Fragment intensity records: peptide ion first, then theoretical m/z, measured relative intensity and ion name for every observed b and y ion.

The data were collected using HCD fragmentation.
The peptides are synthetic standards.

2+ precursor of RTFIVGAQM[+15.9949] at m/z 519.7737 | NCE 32
166.053	999	y1
258.156	30	b2
294.112	250	y2
309.192	30	b5^2
337.703	60	b6^2
365.149	50	y3
373.221	30	b7^2
405.224	90	b3
422.170	110	y4
518.309	430	b4
521.239	80	y5
617.377	649	b5
674.398	589	b6
745.436	809	b7
873.494	769	b8

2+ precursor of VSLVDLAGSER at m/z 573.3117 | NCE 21
175.119	30	y1
187.108	220	b2
300.192	330	b3
304.162	30	y2
391.194	80	y3
399.260	320	b4
423.719	20	y8^2
448.215	599	y4
480.261	330	y9^2
514.287	130	b5
519.252	519	y5
523.777	90	y10^2
627.371	120	b6
632.336	240	y6
698.408	150	b7
747.363	999	y7
755.430	30	b8
846.432	500	y8
959.516	220	y9
1046.548	120	y10

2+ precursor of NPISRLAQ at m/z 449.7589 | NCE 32
147.076	400	y1
212.103	40	b2
218.114	130	y2
325.187	80	b3
331.198	20	y3
392.737	240	y7^2
412.219	20	b4
487.299	80	y4
568.320	30	b5
574.331	999	y5
687.415	589	y6
752.441	40	b7
784.468	90	y7

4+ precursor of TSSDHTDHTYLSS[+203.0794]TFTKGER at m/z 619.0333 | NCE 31
175.119	440	y1
181.095	519	y3^2
189.087	390	b2
361.183	420	y3
419.725	190	y7^2
441.173	539	b8^2
489.278	230	y4
491.697	999	b9^2
573.228	979	b10^2
590.326	779	y5
629.770	480	b11^2
673.286	450	b12^2
694.996	749	y16^3
723.991	889	b18^3
737.394	529	y6
744.279	160	b7
838.442	529	y7
881.338	220	b8
1041.990	619	y16^2
1085.482	190	b18^2

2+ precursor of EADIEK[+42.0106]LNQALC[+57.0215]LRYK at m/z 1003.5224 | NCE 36
147.113	150	y1
201.087	80	b2
316.114	559	b3
466.277	180	y3
739.392	300	y5
852.476	320	y6
923.513	450	y7
1051.572	280	y8
1165.615	999	y9
1278.699	859	y10
1448.804	380	y11
1577.847	160	y12

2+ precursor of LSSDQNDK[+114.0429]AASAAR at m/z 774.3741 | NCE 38
175.119	310	y1
201.123	160	b2
246.156	200	y2
317.193	200	y3
403.182	110	b4
404.225	539	y4
475.262	739	y5
546.299	999	y6
717.832	60	y13^2
760.311	40	b7
788.437	519	y7
903.464	559	y8
1017.507	639	y9
1145.566	200	y10
1260.593	110	y11
1347.625	140	y12
1434.657	70	y13

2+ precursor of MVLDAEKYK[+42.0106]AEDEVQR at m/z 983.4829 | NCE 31
175.119	100	y1
231.116	480	b2
303.178	60	y2
344.200	70	b3
402.246	100	y3
459.227	210	b4
530.264	80	b5
531.289	500	y4
646.315	290	y5
654.333	300	y10^2
718.854	90	y11^2
754.373	290	y12^2
775.358	120	y6
811.886	80	y13^2
846.395	749	y7
868.429	260	y14^2
950.465	90	b8
1016.501	819	y8
1179.564	999	y9
1307.659	490	y10
1436.702	230	y11
1507.739	110	y12
1735.850	70	y14

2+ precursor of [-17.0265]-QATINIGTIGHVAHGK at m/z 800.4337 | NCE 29
147.113	30	y1
204.134	160	y2
284.124	90	b3
341.193	190	y3
397.208	450	b4
412.230	210	y4
488.770	80	y10^2
511.251	370	b5
545.312	100	y11^2
602.333	220	y12^2
624.335	430	b6
630.341	10	b13^2
648.358	110	y6
658.875	70	y13^2
681.357	40	b7
698.870	40	b14^2
705.379	360	y7
709.399	40	y14^2
727.381	30	b15^2
782.404	40	b8
818.463	190	y8
919.511	160	y9
976.532	999	y10
1089.616	270	y11
1188.637	70	b12
1203.659	260	y12
1259.674	80	b13
1396.733	40	b14

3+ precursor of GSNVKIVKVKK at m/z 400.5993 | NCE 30
145.061	999	b2
147.113	769	y1
251.689	160	y4^2
259.104	490	b3
275.208	559	y2
301.223	130	y5^2
357.765	120	y6^2
358.172	589	b4
374.276	799	y3
421.813	759	y7^2
471.347	829	y8^2
486.267	250	b5
502.371	869	y4
527.343	230	b10^2
528.369	749	y9^2
599.351	739	b6
601.440	699	y5
698.420	260	b7
714.524	929	y6
842.619	350	y7
925.583	120	b9

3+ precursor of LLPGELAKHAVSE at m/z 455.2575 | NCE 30
148.060	150	y1
227.175	310	b2
235.092	450	y2
334.161	40	y3
371.198	10	y7^2
405.198	10	y4
427.740	20	y8^2
492.261	20	y9^2
520.772	100	y10^2
542.257	90	y5
569.299	999	y11^2
625.841	30	y12^2
670.352	50	y6
741.389	90	y7
854.473	50	y8
983.516	20	y9
1040.537	70	y10

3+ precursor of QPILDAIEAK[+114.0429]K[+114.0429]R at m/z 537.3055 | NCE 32
175.119	190	y1
330.201	40	y3^2
365.720	170	y4^2
417.257	280	y2
430.241	90	y5^2
486.783	180	y6^2
522.301	190	y7^2
579.815	320	y8^2
636.357	300	y9^2
638.351	50	b6
659.395	340	y3
692.899	110	y10^2
730.432	749	y4
859.474	999	y5
951.515	20	b9
972.559	130	y6
1043.596	50	y7
1158.623	100	y8